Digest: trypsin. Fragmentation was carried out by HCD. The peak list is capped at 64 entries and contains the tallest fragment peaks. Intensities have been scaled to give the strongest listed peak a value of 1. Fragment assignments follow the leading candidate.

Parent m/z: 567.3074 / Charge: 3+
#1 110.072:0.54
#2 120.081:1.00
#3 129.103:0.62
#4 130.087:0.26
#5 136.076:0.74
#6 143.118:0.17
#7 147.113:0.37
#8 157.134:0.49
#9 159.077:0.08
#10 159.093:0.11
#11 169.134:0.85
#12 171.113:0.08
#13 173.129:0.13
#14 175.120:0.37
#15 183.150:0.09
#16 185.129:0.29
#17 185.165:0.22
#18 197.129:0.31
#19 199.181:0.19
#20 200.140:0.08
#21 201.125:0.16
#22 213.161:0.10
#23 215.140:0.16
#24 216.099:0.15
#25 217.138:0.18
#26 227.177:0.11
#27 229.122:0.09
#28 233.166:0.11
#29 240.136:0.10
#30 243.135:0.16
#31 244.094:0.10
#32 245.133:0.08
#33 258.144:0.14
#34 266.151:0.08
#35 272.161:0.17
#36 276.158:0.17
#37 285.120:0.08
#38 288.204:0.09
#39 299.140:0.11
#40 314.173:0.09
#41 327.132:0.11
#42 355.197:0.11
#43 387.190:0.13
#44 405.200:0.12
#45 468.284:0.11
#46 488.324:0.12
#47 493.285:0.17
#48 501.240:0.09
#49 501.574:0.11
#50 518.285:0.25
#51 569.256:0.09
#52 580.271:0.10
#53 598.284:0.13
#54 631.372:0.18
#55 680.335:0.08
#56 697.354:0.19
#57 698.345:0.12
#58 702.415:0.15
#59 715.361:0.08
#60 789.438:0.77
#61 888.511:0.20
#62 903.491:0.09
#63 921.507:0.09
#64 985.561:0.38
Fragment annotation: 147.113 -> y1 +K; 276.158 -> y2 +E; 405.200 -> y3 +E; 518.285 -> y4 +L; 631.372 -> y5 +L; 702.415 -> y6 +A; 789.438 -> y7 +S; 888.511 -> y8 +V; 985.561 -> y9 +P; 493.285 -> y9++; 185.129 -> b2 +AL; 314.173 -> b3 +E; 715.361 -> b7; 129.103 -> y1-H2O; 130.087 -> y1-NH3; 258.144 -> y2-H2O; 387.190 -> y3-H2O; 598.284 -> b6-H2O; 697.354 -> b7-H2O; 698.345 -> b7-NH3; 157.134 -> a2; 272.161 -> internal SAL; 355.197 -> internal PVSA; 468.284 -> internal PVSAL
Sequences that fit: {"ALENTSVPVSALLEEK": "99%"}
Error: -2.1 ppm; Share of listed intensity explained: 42%